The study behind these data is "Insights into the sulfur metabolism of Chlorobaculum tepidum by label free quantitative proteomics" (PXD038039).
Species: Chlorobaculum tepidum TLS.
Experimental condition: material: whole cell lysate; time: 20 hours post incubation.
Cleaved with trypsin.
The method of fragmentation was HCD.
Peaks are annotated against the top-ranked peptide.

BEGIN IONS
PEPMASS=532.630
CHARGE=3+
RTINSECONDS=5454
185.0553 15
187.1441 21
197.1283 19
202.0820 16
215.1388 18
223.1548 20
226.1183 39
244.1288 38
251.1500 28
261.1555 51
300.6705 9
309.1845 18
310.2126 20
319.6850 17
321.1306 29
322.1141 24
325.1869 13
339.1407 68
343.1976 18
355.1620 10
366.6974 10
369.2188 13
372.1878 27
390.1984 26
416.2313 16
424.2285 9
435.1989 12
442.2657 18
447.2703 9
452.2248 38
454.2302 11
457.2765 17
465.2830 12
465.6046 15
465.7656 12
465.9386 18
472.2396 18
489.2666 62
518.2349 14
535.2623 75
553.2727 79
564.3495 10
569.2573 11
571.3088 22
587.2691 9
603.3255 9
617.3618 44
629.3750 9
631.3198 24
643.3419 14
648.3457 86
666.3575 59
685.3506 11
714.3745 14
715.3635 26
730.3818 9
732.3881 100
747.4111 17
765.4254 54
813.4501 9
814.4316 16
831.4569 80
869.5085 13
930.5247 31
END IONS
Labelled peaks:
  185.0553 b2-NH3
  187.1441 internal LT-CO
  197.1283 internal LT-H2O
  202.0820 b2
  215.1388 internal LT
  223.1548 internal HL-CO
  244.1288 y2-NH3
  251.1500 internal HL
  261.1555 y2
  300.6705 y5-NH3^2+
  309.1845 y5^2+
  321.1306 b3-H2O
  322.1141 b3-NH3
  339.1407 b3
  343.1976 internal VDK
  366.6974 y6^2+
  372.1878 y3-H2O
  390.1984 y3
  416.2313 y7^2+
  424.2285 a4
  435.1989 b4-NH3
  442.2657 internal VVDK
  452.2248 b4
  465.2830 internal HLTI
  465.6046 y12^3+
  465.7656 y8^2+
  465.9386 y12^3+ M+1
  472.2396 y4-NH3
  489.2666 y4
  535.2623 b5-H2O
  553.2727 b5
  617.3618 y5
  629.3750 y11^2+
  648.3457 b6-H2O
  666.3575 b6
  714.3745 y6-H2O
  715.3635 y6-NH3
  732.3881 y6
  747.4111 b7-H2O
  765.4254 b7
  813.4501 y7-H2O
  814.4316 y7-NH3
  831.4569 y7
  930.5247 y8
Candidates:
* SNHLTIVVDKVENK	confident, 99%
Mods: none | Chemical formula: C69H118N20O23 | Calculated mass: 1594.8679 Da | Intensity explained: 82% | Cleavages seen: 11 of 13 | Organism: Chlorobaculum tepidum | Measured neutral mass: 1594.868 Da | Order not shown by the fragments: S1-N2, N13-K14